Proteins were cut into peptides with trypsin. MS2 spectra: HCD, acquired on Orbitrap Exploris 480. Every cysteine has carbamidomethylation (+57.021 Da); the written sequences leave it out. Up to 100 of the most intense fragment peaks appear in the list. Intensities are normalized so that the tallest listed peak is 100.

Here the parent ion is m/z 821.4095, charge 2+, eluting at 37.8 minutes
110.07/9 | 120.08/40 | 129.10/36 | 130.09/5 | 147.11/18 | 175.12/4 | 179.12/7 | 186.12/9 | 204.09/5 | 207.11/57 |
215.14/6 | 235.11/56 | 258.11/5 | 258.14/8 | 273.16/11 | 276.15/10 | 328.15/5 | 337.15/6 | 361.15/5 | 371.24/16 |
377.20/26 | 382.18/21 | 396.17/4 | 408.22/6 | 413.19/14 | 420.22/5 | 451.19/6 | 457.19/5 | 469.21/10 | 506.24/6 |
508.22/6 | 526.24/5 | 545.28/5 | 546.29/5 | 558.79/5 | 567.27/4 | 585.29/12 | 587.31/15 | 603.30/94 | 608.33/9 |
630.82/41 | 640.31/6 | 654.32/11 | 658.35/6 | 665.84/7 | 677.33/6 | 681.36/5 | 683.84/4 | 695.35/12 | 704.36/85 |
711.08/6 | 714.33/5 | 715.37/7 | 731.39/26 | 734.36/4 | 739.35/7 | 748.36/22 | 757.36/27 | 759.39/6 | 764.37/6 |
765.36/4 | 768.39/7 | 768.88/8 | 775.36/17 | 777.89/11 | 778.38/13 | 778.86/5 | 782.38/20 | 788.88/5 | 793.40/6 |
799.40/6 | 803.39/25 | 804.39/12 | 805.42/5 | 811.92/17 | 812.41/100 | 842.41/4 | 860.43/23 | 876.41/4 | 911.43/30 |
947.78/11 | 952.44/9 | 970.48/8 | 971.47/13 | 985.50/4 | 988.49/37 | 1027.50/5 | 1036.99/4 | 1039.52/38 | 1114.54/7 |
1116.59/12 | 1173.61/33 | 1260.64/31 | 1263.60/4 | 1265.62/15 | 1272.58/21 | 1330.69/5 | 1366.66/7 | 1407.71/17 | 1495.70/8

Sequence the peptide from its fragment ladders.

The 2+ precursor at m/z 821.4095 corresponds to a neutral mass of 1640.804 Da.

y ladder, read from the C-terminal end, beginning with water plus a proton (19.018):
y1 147.11: +128.09 = K
y2 276.15: +129.04 = E
y3 377.20: +101.05 = T
y4 506.24: +129.04 = E
y5 603.30: +97.06 = P
y6 731.39: +128.09 = K
y7 860.43: +129.04 = E
y8 988.49: +128.06 = Q
y9 1116.59: +128.10 = K
y10 1173.61: +57.02 = G
y11 1260.64: +87.03 = S
y12 1407.71: +147.07 = F
Step from the final y ion to the whole peptide (MH+): 234.10 = possibly A + Y, or F + S, or H + P

From a start of one proton (1.007), the b ions read from the N-terminal end:
b2 235.11: +234.10 = possibly A + Y, or F + S, or H + P
b3 382.18: +147.07 = F
b4 469.21: +87.03 = S
b5 526.24: +57.03 = G
b6 654.32: +128.08 = K
b7 782.38: +128.06 = Q
b8 911.43: +129.05 = E
b9 1039.52: +128.09 = K
b11 1265.62: +226.10 = possibly E + P
b12 1366.66: +101.04 = T
b13 1495.70: +129.04 = E
MH+ less water exceeds the last b ion by 128.10, corresponding to K

Result: [gap 234.10]FSGKQEKPETEK, incomplete where a mass is shown.

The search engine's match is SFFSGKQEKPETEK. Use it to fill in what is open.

- SF: calculated 234.100, observed 234.10
Whole peptide: calculated 1640.805 Da, measured 1640.804.

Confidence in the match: 0.99
Fragment assignments: immonium F at 120.08, y1-H2O at 129.10, y1-NH3 at 130.09, y1 at 147.11, int. GK at 186.12, a2 at 207.11, b2 at 235.11, int. QE at 258.11, y2-H2O at 258.14, int. SGK at 273.16, y2 at 276.15, int. PET at 328.15, y3 at 377.20, b3 at 382.18, int. FSGK at 420.22, b4-H2O at 451.19, int. PETE at 457.19, b4 at 469.21, y4 at 506.24, b5-H2O at 508.22, b5 at 526.24, y9²⁺ at 558.79, y5-H2O at 585.29, y10²⁺ at 587.31, y5 at 603.30, y11²⁺ at 630.82, b6 at 654.32, b12²⁺ at 683.84, y12-H2O²⁺ at 695.35, y12²⁺ at 704.36, y6 at 731.39, b13-H2O²⁺ at 739.35, b13²⁺ at 748.36, b7-H2O at 764.37, b7-NH3 at 765.36, y13-H2O²⁺ at 768.88, y13²⁺ at 777.89, y13²⁺+i at 778.38, b7 at 782.38, precursor-H2O²⁺ at 812.41, y7 at 860.43, b8 at 911.43, y8-H2O at 970.48, y8-NH3 at 971.47, y8 at 988.49, b9 at 1039.52, y9 at 1116.59, y10 at 1173.61, y11 at 1260.64, b11 at 1265.62, b12 at 1366.66, y12 at 1407.71, b13 at 1495.70